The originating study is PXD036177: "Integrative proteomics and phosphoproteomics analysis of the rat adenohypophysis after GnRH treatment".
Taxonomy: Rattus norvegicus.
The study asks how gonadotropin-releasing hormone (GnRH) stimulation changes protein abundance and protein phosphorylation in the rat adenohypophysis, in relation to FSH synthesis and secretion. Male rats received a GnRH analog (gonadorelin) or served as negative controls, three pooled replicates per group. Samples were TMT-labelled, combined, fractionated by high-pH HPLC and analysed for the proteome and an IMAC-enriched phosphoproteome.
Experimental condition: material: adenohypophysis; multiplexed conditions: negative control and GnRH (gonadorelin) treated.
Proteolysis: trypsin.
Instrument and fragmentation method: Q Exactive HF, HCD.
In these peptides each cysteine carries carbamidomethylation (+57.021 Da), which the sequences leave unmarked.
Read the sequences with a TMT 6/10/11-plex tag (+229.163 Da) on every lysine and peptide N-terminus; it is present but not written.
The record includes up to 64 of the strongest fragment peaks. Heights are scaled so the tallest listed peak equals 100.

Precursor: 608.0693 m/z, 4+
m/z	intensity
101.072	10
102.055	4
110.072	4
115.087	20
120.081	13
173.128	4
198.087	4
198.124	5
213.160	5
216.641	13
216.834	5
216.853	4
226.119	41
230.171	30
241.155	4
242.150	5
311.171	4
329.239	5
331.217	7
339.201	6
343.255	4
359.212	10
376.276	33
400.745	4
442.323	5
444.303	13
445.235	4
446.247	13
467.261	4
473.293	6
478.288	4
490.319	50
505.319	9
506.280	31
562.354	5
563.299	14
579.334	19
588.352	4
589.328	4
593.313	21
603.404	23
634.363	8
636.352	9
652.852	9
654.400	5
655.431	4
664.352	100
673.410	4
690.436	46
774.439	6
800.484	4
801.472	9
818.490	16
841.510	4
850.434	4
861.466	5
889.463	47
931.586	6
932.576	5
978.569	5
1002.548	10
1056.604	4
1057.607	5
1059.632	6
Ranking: {"LALQWHPDNFQSEEEK": "firm"}
Mods: only the fixed ones | Molecular formula: C104[13C]8H167N25[15N]2O33 | Error: +2.1 ppm | Protein's organism: Rattus norvegicus | Order not shown by the fragments: A2-Q4, P7-N9, F10-Q11, S12-E13
Annotated peaks: [(376.276, "y1"), (230.171, "whole tag"), (120.081, "imm. F"), (101.072, "imm. Q"), (652.852, "b9^2"), (505.319, "y2"), (634.363, "y3"), (1057.607, "b7-H2O"), (978.569, "b6"), (110.072, "imm. H"), (102.055, "imm. E"), (655.431, "b4"), (841.510, "b5"), (850.434, "y5"), (343.255, "b1")]
Probably co-isolated: TDFAPQLQSLNK, charge 3, m/z 607.35; its peaks: b2 446.247, y2 490.319, b3 593.313, y3 603.404, b4 664.352, y4 690.436, y5 818.490, b6 889.463, b7 1002.548, y7 1059.632